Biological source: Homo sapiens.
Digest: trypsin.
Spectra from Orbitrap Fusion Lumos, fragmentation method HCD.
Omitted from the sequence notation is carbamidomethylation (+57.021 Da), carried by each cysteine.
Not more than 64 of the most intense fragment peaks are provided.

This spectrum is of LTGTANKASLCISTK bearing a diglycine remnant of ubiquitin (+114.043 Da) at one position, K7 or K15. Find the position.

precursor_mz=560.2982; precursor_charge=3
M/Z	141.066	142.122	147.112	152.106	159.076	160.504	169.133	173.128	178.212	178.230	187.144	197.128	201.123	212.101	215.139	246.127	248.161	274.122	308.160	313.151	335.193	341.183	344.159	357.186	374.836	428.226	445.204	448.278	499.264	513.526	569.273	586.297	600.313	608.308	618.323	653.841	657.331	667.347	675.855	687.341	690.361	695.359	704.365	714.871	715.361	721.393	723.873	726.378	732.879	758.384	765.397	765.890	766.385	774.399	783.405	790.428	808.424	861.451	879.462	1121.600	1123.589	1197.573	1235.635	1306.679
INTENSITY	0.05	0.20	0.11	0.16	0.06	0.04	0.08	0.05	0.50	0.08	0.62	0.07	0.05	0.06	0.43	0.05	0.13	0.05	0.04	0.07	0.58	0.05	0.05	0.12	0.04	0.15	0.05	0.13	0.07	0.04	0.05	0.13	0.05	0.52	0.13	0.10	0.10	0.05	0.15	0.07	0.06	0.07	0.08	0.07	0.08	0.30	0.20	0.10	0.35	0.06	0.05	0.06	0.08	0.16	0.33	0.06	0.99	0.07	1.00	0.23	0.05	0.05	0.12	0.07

A fit to y3 at 335.193, y7 at 808.424 and y8 at 879.462 is obtained with K7 and not with K15. Result: site K7, LTGTANK(+114.04)ASLCISTK.

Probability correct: 99%
Peak annotations: y8 at 879.462 | y7 at 808.424 | a2 at 187.144 | y3 at 335.193 | y5 at 608.308 | b2 at 215.139 | y13++ at 732.879 | y14++ at 783.405 | y6 at 721.393 | y9 at 1121.600 | y13-H2O++ at 723.873 | y14-H2O++ at 774.399 | int. ANK(+114.04) at 428.226 | y4 at 448.278 | y10++ at 618.323 | y2 at 248.161 | y10 at 1235.635 | int. NK(+114.04) at 357.186 | y1 at 147.112 | y11++ at 653.841 | y12++ at 704.365 | y11 at 1306.679 | y12-H2O++ at 695.359 | b2-H2O at 197.128 | int. ANK(+114.04)A at 499.264 | y8-H2O at 861.451 | int. TG at 159.076 | b14-NH3++ at 758.384 | int. SL-CO at 173.128 | int. LC-CO at 246.127 | int. SL at 201.123 | int. GTAN at 344.159 | int. TG-H2O at 141.066 | int. LC at 274.122